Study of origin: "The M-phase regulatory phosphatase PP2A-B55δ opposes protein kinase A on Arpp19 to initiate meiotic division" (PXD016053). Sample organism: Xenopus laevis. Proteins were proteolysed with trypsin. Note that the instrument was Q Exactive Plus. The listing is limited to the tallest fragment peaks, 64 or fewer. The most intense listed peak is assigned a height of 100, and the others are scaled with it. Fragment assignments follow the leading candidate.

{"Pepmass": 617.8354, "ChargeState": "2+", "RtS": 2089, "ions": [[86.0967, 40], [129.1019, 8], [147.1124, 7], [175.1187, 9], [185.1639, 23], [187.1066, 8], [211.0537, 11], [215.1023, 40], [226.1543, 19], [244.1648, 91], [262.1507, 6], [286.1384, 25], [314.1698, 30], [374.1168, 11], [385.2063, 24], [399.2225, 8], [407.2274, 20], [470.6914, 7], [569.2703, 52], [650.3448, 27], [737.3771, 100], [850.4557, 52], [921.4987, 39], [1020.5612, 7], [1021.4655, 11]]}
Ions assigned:
y1+: 175.1187
y2+: 262.1507
y6+: 650.3448
y7+: 737.3771
y8+: 850.4557
y9+: 921.4987
y10+: 1020.5612
b2+: 215.1023
b3+: 314.1698
b4+: 385.2063
a2+: 187.1066
internal DVA: 286.1384
internal DVAI: 399.2225
Imm-L/I: 86.0967
Leading candidate: VDVAISTSSLSR
Chance of being right: 99%
PTMs: none | Formula: C51H91N15O20 | Calculated mass: 1233.6565 Da | Intensity explained: 61% | Backbone bonds with an ion: 7 of 11 | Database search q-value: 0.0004 | Precursor neutral mass: 1233.656 Da | Stretches of unproven order: V1-D2, T7-L10